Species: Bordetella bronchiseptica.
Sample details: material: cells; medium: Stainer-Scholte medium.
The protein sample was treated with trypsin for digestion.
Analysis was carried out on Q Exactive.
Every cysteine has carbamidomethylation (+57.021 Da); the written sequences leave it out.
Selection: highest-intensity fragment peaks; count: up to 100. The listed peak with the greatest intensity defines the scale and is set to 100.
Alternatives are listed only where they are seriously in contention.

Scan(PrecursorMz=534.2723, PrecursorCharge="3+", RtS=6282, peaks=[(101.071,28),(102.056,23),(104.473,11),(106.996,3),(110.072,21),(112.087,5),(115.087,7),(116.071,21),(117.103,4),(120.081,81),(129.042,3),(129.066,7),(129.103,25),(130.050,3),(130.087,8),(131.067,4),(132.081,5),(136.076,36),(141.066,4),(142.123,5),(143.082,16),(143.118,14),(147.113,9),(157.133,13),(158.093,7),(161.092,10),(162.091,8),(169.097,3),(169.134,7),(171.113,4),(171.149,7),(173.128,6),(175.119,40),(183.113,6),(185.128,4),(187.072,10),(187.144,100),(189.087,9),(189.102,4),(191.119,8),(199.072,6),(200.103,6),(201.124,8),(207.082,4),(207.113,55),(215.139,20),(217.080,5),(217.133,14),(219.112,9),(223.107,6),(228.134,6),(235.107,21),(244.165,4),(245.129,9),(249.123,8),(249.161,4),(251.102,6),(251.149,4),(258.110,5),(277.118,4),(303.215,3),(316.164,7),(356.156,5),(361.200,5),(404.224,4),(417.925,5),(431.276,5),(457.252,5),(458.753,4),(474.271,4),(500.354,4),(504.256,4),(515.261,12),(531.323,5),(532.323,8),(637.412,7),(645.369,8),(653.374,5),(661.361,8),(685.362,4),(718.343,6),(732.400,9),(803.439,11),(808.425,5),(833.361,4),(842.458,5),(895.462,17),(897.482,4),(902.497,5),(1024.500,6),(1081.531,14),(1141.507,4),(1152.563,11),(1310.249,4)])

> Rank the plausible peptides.
TLSFAGESYNEVKR
Confidence: 0.99

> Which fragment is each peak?
imm. E (102.056), imm. R-NH3 (112.087), imm. F (120.081), imm. Y (136.076), y1-NH3 (158.093), y1 (175.119), a2 (187.144), b2 (215.139), int. AGE (258.110), y2 (303.215), y4 (531.323), y5 (645.369), y6 (808.425), y7 (895.462), y8 (1024.500), y9 (1081.531), y10 (1152.563)

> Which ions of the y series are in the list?
y1, y2, y4, y5, y6, y7, y8, y9 and y10.

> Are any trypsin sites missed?
1 skipped, after K13.

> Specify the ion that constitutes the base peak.
m/z 187.144 is assigned as a2, that is, the first 2 residues (TL), charge 1+, minus CO.